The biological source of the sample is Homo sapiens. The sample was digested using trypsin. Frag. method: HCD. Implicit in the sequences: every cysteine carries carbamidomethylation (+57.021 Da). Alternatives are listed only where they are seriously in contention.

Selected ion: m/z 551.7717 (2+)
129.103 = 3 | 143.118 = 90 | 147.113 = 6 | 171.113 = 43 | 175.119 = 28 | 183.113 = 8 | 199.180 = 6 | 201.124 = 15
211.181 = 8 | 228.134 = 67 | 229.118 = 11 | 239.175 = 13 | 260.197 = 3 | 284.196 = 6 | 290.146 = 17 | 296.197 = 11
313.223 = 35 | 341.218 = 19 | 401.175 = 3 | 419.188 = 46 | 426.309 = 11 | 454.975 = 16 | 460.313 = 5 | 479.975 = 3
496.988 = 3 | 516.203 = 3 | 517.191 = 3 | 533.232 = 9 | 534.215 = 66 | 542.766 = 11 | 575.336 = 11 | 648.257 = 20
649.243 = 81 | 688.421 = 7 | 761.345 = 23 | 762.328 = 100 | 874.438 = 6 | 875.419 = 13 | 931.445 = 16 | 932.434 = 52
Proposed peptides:
#1 GLGLLDN[+0.9840]EDR: almost certain, 99%
Modified residues: deamidation on N7; Monoisotopic mass: 1101.5302 Da; Precursor error: -1.2 ppm; Cleavages seen: 8 of 9; Protein match: Histidine ammonia-lyase (HAL, P42357); Location: 60-69; Organism: Homo sapiens; Residues the ladder does not order: G1-L2
Explained peaks: y(1) 175.119 | y(2) 290.146 | y(3) 419.188 | y(4) 534.215 | y(5) 649.243 | y(6) 762.328 | y(8) 932.434 | b(2) 171.113 | b(3) 228.134 | b(4) 341.218 | y(3)-H2O 401.175 | y(4)-H2O 516.203 | y(4)-NH3 517.191 | a(2) 143.118 | a(4) 313.223 | parent-H2O^2 542.766 | int(LD-CO) 201.124 | int(LD) 229.118 | int(LGL) 284.196